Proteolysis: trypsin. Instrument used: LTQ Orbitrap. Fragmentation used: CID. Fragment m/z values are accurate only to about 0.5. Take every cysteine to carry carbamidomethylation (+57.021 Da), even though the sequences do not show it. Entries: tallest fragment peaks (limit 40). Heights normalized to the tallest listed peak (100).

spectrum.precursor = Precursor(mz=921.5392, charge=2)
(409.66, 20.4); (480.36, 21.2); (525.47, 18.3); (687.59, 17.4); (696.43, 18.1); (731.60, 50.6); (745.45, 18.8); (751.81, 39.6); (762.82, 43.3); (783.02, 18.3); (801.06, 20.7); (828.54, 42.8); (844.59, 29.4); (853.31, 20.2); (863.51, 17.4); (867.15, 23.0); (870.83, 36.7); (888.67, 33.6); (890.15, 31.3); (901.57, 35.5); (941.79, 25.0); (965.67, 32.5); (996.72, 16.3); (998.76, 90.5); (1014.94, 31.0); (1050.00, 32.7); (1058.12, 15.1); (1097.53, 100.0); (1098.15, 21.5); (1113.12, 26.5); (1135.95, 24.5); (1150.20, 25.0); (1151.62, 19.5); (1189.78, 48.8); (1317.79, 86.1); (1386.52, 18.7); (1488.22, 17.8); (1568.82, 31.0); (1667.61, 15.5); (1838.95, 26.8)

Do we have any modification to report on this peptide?
No, nothing to report.

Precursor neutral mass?
1841.064 Da [(m/z − 1.00728) × 2].

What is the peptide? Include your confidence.
AGIIGLGYVGLPLAMAVAR, probability 99%

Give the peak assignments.
y7 = 731.60, y8 = 828.54, y9 = 941.79, y10 = 998.76, y11 = 1097.53, y13 = 1317.79, y15 = 1488.22, y16²⁺ = 801.06, b6 = 525.47, b8 = 745.45, b9 = 844.59, b10 = 901.57, b11 = 1014.94, b11-H2O = 996.72

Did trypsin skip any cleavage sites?
It has none.

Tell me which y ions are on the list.
y7, y8, y9, y10, y11, y13, y15 and y16.

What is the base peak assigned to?
The peak at m/z 1097.53 belongs to y11, i.e. the last 11 residues (VGLPLAMAVAR), charge 1+.